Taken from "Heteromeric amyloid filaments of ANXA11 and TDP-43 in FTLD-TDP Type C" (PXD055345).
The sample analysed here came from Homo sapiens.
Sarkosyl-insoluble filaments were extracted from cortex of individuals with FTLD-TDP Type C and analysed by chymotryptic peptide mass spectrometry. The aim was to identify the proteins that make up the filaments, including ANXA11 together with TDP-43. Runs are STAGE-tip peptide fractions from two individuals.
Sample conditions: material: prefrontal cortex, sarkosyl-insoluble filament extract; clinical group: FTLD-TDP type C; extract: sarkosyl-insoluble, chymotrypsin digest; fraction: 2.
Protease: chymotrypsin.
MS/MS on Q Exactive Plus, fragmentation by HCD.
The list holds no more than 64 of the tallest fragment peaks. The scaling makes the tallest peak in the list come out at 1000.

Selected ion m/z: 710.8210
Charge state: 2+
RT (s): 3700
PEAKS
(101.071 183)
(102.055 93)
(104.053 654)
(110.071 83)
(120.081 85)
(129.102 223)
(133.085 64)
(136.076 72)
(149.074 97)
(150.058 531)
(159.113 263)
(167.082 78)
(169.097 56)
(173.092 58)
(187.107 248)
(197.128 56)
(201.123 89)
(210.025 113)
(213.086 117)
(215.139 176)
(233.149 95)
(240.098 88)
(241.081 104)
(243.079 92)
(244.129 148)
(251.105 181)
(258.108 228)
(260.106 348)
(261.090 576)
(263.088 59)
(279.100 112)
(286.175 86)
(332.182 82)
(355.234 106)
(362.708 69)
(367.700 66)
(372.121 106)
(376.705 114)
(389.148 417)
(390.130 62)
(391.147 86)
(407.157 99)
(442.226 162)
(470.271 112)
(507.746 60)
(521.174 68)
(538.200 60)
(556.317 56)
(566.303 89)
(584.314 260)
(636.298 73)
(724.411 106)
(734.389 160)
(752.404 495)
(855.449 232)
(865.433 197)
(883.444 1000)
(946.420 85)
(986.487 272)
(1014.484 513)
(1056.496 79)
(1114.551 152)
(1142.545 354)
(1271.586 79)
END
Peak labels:
mz,ion
101.071,imm(Q)
102.055,a1
104.053,imm(M)
150.058,y1
169.097,int. PA
215.139,a2
240.098,int. QE-H2O
258.108,int. QE
260.106,int. MQ
261.090,y2-H2O
263.088,int. MM
279.100,y2
286.175,a3
332.182,b6-H2O^2+
367.700,b7-H2O^2+
376.705,b7^2+
389.148,y3-H2O
390.130,y3-NH3
391.147,int. MMQ
407.157,y3
442.226,b8^2+
470.271,b4
507.746,b9^2+
521.174,y4-NH3
538.200,y4
556.317,a5
566.303,b5-H2O
584.314,b5
636.298,b11^2+
724.411,a7
734.389,b7-H2O
752.404,b7
855.449,a8
865.433,b8-H2O
883.444,b8
986.487,a9
1014.484,b9
1114.551,a10
1142.545,b10
1271.586,b11
Potential peptides:
* EIARNPAMMQEM (0.50)
* ELARNPAMMQEM (0.50)
Mass alone cannot separate the I and L versions.
Precursor neutral mass: 1419.627 Da